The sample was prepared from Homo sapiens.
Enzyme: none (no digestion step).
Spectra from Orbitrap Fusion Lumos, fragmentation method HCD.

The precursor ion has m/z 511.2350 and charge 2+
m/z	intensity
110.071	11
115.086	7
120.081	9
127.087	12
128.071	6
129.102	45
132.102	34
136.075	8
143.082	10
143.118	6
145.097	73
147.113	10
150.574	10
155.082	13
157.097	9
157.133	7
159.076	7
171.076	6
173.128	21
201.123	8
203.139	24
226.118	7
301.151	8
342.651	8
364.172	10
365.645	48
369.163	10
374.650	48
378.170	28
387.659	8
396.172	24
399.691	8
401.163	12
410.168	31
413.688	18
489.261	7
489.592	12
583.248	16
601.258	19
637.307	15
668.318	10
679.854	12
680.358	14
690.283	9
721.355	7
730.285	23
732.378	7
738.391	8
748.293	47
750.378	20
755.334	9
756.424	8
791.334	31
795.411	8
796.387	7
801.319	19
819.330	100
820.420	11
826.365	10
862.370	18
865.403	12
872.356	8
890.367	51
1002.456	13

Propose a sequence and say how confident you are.
EAREDM(+15.99)AAL
Reliability: very high

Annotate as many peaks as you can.
internal AA-CO	115.09
y1	132.10
internal AA	143.08
y2	203.14
b6-H2O++	365.65
b6++	374.65
b7-H2O++	401.16
b7++	410.17
b5-H2O	583.25
b5	601.26
b6-H2O	730.29
b6	748.29
b7-CH4SO	755.33
a7	791.33
b7-H2O	801.32
b7	819.33
b8-CH4SO	826.37
a8	862.37
b8-H2O	872.36
b8	890.37